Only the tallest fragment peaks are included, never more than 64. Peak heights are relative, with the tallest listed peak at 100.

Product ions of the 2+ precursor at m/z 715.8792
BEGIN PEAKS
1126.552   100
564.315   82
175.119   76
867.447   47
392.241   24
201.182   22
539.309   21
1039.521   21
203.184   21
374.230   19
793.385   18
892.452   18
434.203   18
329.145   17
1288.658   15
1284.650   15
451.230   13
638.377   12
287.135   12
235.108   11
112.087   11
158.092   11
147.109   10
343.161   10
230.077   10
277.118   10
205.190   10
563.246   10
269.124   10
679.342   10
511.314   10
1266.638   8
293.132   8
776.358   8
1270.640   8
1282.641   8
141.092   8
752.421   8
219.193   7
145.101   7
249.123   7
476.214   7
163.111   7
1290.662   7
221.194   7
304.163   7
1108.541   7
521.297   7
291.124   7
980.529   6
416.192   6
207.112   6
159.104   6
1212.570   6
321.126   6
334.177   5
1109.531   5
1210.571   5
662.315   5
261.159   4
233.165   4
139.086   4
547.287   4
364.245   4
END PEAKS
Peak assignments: 564.32: y4, 175.12: y1, 867.45: b5, 392.24: b1, 539.31: b2, 1039.52: y8, 793.39: y6, 892.45: y7, 434.20: y3-NH3, 329.15: internal-VND, 451.23: y3, 638.38: b3, 287.14: y2-NH3, 112.09: R-NH3 immonium, 158.09: y1-NH3, 343.16: internal-NDI, 230.08: internal-ND, 277.12: internal-FE, 679.34: y5, 511.31: a2, 776.36: y6-NH3, 752.42: b4, 249.12: internal-FE-CO, 476.21: internal-FVND, 304.16: y2, 521.30: b2-H2O, 980.53: b6, 662.32: y5-NH3, 261.16: internal-IF, 233.17: internal-IF-CO, 547.29: y4-NH3, 364.25: a1
Match: [iTRAQ8plex]-SFVNDIFER
Probability: 0.70
Close rivals: [iTRAQ8plex]-SFVNDLFER [0.25]

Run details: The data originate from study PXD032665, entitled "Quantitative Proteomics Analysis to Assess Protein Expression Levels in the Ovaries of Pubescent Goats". Sampled organism(s): Capra hircus. Sample conditions: strain: Anhui white goat; material: ovary; itraq mix: prepubertal and pubertal ovaries. Proteins were cut into peptides with trypsin. Source instrument: Q Exactive HF.